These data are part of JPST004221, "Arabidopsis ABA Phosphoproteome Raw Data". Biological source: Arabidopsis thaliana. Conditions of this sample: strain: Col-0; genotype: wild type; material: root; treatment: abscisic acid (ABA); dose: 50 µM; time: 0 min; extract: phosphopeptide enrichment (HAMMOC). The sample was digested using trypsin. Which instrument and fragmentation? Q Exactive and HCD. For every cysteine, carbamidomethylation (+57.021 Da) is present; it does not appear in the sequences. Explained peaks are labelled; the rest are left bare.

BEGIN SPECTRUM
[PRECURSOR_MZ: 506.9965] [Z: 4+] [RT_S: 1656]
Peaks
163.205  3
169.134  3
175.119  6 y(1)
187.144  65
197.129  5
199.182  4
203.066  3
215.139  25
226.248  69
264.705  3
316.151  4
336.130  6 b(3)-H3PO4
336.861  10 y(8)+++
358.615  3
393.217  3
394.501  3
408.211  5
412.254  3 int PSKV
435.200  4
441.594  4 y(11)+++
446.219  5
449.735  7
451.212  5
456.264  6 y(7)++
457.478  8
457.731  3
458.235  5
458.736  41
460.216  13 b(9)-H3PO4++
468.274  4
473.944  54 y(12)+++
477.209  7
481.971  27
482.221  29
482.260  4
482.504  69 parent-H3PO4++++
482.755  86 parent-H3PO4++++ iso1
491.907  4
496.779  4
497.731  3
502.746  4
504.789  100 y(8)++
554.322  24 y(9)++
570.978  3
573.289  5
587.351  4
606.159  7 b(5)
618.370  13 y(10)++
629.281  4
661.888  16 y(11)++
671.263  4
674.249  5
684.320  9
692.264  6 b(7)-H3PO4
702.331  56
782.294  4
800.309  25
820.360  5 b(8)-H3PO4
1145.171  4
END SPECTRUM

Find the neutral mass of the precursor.
2023.957 Da, obtained as 4 × (m/z − 1.00728).

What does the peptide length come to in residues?
Residues: 17.

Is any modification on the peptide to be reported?
Yes, the peptide bears phosphorylation on S1.

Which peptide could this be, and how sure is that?
S(+79.97)EHGDPSKVPLNQRPQR
Chance of being right: 0.99

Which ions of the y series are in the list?
y1, y7, y8, y9, y10, y11 and y12.

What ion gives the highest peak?
At m/z 504.789 the ion is y(8)++, which denotes the last 8 residues (PLNQRPQR), charge 2+.

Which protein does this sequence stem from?
NDR1/HIN1-like protein 6 (NHL6, Q8LD98), residues 32 to 48 (other genes whose proteins hold it: 1).